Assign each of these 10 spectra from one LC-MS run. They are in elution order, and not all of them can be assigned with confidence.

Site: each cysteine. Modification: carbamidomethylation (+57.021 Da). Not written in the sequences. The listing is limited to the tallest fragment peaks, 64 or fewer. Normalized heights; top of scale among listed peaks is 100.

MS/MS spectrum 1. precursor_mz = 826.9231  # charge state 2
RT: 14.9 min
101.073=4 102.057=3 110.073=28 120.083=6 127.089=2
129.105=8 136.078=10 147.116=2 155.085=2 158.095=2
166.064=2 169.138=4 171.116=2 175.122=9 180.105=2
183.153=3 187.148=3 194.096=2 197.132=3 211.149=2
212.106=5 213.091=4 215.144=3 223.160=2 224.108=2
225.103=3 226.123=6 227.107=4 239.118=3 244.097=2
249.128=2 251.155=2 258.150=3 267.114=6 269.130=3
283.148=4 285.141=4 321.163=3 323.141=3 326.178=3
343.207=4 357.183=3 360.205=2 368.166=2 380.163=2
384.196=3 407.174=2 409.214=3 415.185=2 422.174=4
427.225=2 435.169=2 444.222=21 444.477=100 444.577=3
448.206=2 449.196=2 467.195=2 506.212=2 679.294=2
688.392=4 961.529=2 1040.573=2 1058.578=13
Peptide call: unassigned

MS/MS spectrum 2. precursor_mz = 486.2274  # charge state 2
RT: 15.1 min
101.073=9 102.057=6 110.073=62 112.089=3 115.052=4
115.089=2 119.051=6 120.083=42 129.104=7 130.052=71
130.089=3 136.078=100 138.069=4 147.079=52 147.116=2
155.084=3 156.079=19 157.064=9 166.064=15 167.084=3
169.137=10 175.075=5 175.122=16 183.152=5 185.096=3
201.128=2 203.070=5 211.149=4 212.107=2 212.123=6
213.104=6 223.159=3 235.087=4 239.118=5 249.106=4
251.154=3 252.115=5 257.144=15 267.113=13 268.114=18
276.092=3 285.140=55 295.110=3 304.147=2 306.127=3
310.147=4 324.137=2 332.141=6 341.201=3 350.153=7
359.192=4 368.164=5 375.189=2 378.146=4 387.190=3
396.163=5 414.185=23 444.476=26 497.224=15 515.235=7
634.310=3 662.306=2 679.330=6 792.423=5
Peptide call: no confident match

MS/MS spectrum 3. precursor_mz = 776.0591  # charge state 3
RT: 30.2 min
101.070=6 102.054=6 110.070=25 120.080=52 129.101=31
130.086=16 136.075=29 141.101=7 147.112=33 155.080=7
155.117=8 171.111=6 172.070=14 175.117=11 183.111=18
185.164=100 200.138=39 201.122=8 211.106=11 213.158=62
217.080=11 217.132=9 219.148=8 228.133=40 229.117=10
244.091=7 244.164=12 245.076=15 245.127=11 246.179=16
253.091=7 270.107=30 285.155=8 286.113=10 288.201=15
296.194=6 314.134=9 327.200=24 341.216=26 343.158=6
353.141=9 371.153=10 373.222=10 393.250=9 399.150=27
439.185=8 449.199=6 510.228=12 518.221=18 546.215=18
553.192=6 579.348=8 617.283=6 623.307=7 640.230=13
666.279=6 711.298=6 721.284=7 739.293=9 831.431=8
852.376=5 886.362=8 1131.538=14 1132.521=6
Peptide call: VLNLDENGNLIGNEHDSVFVK, fairly high, 90%
Calculated mass: 2325.1601 Da
Labelled peaks:
| m/z | ion |
|---|---|
| 102.054 | imm. E |
| 110.070 | imm. H |
| 120.080 | imm. F |
| 129.101 | y1-H2O |
| 130.086 | y1-NH3 |
| 147.112 | y1 |
| 185.164 | a2 |
| 213.158 | b2 |
| 246.179 | y2 |
| 285.155 | int. GNL |
| 286.113 | int. NGN |
| 327.200 | b3 |
| 341.216 | int. LNL |
| 343.158 | int. NLD |
| 393.250 | y3 |
| 449.199 | int. DSVF |
| 579.348 | y5 |
| 831.431 | y7 |
| 1131.538 | y10 |

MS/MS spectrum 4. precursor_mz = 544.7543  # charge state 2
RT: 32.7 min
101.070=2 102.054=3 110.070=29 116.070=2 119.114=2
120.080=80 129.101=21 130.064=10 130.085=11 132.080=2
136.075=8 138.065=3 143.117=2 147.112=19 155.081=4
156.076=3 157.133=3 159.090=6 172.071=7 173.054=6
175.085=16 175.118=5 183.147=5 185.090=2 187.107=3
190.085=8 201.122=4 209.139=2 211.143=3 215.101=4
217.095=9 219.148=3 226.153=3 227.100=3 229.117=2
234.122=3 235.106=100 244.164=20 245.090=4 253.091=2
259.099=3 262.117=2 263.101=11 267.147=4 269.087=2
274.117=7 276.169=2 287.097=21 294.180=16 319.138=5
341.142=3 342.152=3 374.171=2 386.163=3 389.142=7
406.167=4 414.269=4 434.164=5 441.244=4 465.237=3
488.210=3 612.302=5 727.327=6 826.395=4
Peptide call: DFVDGNFFK, fairly high, 90%
Calculated mass: 1087.4975 Da
Labelled peaks:
| m/z | ion |
|---|---|
| 120.080 | imm. F |
| 129.101 | y1-H2O |
| 130.085 | y1-NH3 |
| 147.112 | y1 |
| 172.071 | int. GN |
| 173.054 | int. DG |
| 187.107 | int. VD-CO |
| 215.101 | int. VD |
| 234.122 | int. NF-CO |
| 235.106 | a2 |
| 245.090 | b2-H2O |
| 262.117 | int. NF |
| 263.101 | b2 |
| 276.169 | y2-H2O |
| 287.097 | int. DGN |
| 294.180 | y2 |
| 319.138 | int. GNF |
| 386.163 | int. VDGN |
| 434.164 | int. DGNF |
| 441.244 | y3 |
| 612.302 | y5 |
| 727.327 | y6 |
| 826.395 | y7 |

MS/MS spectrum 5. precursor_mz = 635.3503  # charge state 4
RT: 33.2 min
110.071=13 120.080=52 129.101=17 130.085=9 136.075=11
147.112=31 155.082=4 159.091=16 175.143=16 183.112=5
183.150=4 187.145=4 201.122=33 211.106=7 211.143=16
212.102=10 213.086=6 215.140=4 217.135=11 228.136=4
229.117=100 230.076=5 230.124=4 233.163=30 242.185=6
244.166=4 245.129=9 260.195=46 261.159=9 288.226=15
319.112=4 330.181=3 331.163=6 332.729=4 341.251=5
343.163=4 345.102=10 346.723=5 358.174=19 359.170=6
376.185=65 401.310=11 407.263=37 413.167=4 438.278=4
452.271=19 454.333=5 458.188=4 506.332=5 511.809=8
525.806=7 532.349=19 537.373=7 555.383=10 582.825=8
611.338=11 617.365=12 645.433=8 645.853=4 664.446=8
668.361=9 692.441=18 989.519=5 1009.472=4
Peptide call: no peptide assigned

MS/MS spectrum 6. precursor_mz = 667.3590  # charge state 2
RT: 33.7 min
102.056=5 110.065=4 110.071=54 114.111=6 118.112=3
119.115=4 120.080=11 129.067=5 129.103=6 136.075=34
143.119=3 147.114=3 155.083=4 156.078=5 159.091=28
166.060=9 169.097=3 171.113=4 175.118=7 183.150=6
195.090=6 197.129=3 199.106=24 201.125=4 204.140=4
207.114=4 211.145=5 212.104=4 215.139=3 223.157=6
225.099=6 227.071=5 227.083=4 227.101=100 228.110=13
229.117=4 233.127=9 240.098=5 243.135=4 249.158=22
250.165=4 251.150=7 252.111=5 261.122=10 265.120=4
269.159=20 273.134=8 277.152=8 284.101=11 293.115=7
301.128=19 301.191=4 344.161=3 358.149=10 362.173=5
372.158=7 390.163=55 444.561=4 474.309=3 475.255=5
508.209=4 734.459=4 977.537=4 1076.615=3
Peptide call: EQVNELFSIVR, low, 45%
Labelled peaks:
| m/z | ion |
|---|---|
| 102.056 | a1 |
| 120.080 | imm. F |
| 175.118 | y1 |
| 240.098 | b2-H2O |
| 474.309 | y4 |
| 734.459 | y6 |
| 977.537 | y8 |
| 1076.615 | y9 |

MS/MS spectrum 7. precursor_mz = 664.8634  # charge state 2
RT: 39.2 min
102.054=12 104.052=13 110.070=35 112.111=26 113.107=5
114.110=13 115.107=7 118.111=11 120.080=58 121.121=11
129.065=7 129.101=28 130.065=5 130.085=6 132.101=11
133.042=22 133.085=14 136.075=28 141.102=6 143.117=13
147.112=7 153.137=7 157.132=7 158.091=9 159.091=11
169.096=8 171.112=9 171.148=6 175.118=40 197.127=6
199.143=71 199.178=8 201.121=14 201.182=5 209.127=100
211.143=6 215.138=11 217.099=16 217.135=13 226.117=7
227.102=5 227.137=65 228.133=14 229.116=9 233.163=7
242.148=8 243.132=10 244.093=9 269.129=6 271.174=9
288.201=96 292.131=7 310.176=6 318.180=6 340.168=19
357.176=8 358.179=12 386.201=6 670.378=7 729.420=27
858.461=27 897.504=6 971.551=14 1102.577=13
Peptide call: unassigned

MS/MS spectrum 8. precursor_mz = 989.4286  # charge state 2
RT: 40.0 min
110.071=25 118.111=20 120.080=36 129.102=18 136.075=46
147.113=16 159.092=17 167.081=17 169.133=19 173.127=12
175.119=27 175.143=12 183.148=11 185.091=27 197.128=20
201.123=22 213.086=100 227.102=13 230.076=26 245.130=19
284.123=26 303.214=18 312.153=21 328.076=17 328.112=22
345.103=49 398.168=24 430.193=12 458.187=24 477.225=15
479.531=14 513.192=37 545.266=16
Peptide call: unassigned

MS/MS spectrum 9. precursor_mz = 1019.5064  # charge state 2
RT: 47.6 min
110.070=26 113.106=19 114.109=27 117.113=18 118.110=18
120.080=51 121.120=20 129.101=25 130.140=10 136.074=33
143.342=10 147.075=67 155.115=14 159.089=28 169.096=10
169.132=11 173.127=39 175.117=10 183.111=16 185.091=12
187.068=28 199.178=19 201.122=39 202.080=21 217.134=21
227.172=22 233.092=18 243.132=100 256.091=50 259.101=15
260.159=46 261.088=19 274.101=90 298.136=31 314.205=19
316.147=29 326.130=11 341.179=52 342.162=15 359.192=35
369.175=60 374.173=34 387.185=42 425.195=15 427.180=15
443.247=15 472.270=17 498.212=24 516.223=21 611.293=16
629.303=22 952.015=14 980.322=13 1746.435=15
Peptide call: unassigned

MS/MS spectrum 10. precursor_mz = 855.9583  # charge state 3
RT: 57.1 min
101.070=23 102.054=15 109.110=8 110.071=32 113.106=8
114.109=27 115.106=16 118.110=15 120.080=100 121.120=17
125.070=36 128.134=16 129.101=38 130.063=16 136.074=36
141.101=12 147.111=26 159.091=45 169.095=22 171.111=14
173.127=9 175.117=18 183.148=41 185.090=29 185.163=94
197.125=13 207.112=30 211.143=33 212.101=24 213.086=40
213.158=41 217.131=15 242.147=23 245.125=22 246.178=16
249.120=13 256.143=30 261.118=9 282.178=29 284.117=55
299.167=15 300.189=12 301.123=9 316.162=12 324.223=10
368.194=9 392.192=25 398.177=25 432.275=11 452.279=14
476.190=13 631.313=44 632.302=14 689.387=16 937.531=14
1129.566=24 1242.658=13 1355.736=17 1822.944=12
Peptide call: unassigned

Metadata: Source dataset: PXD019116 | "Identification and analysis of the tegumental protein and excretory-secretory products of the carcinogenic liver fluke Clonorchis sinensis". Organisms in this study: Rattus norvegicus and Clonorchis sinensis. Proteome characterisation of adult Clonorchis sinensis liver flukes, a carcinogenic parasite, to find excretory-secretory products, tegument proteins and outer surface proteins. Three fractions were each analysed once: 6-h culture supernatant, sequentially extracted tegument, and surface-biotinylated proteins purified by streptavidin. Sample conditions: time: adult stage. Protease used: trypsin. Spectrometer: LTQ Orbitrap Elite.